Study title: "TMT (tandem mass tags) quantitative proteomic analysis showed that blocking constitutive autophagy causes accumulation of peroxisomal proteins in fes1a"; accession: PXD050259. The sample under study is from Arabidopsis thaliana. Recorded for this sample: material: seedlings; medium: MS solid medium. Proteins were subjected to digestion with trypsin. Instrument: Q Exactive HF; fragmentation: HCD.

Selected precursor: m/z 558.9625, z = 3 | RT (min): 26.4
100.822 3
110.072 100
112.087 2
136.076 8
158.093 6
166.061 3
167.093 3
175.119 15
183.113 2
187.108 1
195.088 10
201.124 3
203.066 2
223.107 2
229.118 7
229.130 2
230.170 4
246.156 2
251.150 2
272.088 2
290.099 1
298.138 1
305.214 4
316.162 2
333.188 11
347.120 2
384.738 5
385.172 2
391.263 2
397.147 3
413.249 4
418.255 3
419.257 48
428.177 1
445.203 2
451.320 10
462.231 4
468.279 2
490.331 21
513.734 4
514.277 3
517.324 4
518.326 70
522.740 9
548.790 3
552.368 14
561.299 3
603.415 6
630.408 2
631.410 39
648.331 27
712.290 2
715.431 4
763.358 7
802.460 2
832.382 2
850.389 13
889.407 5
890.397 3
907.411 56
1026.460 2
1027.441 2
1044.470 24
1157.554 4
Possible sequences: {"[TMTpro]-NVIHGSDSVESAR": "secure"}
Mods: a TMTpro tag on the N-terminus
Molecular formula: C63[13C]7H116N20[15N]2O25
Calculated monoisotopic mass: 1673.8658 Da
Matched intensity: 89%
Cleavages seen: 12 of 12
Measured neutral mass: 1673.866 Da
Ion assignments: 110.07 [imm(H)], 112.09 [imm(R-NH3)], 158.09 [y1-NH3], 167.09 [internal HG-CO], 175.12 [y1], 187.11 [internal SV], 195.09 [internal HG], 201.12 [internal VE-CO], 203.07 [internal SD], 223.11 [y4-NH3++], 229.12 [internal VE], 229.13 [y2-NH3], 246.16 [y2], 251.15 [internal IH], 272.09 [internal SDS-H2O], 290.10 [internal SDS], 305.21 [cleaved tag], 316.16 [y3-NH3], 333.19 [y3], 347.12 [internal GSDS], 384.74 [b4++], 391.26 [a1], 397.15 [internal HGSD], 413.25 [b5++], 419.26 [b1], 445.20 [y4-NH3], 462.23 [y4], 490.33 [a2], 513.73 [y10-H2O++], 514.28 [b7++], 518.33 [b2], 522.74 [y10++], 548.79 [b8-H2O++], 561.30 [y5], 603.42 [a3], 631.41 [b3], 648.33 [y6], 763.36 [y7], 832.38 [y8-H2O], 850.39 [y8], 889.41 [y9-H2O], 907.41 [y9], 1026.46 [y10-H2O], 1027.44 [y10-NH3], 1044.47 [y10], 1157.55 [y11]